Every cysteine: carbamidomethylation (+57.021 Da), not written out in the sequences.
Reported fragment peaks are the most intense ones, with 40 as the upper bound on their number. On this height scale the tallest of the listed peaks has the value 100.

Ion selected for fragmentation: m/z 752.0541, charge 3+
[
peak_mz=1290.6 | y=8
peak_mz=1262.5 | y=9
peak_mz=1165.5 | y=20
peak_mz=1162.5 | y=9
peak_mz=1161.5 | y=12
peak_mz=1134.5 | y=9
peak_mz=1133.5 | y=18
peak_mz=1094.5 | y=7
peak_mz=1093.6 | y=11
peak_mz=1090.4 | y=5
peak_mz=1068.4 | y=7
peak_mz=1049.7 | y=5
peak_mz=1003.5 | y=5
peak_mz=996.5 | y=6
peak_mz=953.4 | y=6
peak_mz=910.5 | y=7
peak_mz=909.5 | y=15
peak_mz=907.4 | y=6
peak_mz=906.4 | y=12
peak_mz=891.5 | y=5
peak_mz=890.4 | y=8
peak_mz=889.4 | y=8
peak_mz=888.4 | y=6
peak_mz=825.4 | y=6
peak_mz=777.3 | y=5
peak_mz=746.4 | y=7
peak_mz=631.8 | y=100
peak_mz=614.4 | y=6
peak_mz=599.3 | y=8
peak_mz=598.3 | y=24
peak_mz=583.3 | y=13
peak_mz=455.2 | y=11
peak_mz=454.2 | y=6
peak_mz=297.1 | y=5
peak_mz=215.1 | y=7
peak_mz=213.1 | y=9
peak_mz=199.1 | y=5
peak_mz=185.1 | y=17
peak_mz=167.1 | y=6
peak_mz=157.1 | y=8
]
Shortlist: unidentified
Measured neutral mass: 2253.140 Da

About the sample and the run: The sample derives from Homo sapiens. The mass spectrometer was Orbitrap Fusion. Low-resolution MS/MS; allow 0.5 m/z on fragment masses.